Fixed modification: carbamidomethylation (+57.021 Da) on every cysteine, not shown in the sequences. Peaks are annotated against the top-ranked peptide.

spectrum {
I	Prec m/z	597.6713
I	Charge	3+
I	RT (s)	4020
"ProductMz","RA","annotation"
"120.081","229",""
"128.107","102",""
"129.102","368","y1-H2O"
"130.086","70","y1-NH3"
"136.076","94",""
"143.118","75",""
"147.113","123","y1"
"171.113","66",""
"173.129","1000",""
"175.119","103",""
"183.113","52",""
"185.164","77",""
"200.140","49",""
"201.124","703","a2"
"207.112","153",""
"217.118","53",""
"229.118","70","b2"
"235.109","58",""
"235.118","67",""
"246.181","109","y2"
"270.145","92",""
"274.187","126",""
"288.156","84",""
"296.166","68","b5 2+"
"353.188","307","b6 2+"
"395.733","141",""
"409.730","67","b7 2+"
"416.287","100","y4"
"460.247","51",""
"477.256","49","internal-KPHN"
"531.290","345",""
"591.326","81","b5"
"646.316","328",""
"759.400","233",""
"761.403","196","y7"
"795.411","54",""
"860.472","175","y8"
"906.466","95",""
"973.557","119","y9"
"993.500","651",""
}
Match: DIKPHNILVTEDGIVK
Certainty: 0.99
Elemental formula: C80H135N21O25
Calculated monoisotopic mass: 1789.9938 Da
Intensity explained: 37%
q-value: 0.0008
Stretches of unproven order: D1-I2, K3-H5, T10-D12, G13-I14
Likely also present: TVSFIDAGEVR, charge 2, m/z 597.31; its peaks: 175.119 [y1], 274.187 [y2], 288.156 [b3], 531.290 [y5], 646.316 [y6], 759.400 [y7], 906.466 [y8], 993.500 [y9]

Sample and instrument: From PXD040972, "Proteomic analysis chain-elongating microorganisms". A chain-elongating enrichment culture dominated by Clostridium kluyveri was grown in batch bioreactors with ethanol as the only substrate (or with added acetate or butyrate) to test whether the catabolic stoichiometry shifts, for example to direct ethanol-to-hexanoate conversion. Whole-cell shotgun proteomics compared biomass from the inoculum with samples taken at the start of later metabolic phases of the ethanol-only batch, each injected in technical replicate. Recorded for this sample: organism: Clostridium kluyveri-dominated enrichment culture; material: cell pellet; medium: mineral medium. Peptides were generated by digestion with trypsin. MS2 spectra: HCD, acquired on Q Exactive.